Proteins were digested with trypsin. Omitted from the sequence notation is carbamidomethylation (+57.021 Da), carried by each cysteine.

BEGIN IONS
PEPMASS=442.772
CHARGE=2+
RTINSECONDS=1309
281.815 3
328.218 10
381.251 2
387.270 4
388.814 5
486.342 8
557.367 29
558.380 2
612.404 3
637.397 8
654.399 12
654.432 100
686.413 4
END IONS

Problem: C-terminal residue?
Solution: R = arginine.

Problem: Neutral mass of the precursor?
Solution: By the relation M = (m/z − 1.00728) × 2, M is 883.529 Da.

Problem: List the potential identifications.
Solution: VMPAVIVR
Match probability: 99%

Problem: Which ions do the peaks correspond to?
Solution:
- 381.25: int(PAVI)
- 387.27: y3
- 486.34: y4
- 557.37: y5
- 637.40: y6-NH3
- 654.43: y6

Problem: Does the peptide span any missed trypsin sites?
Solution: No, none.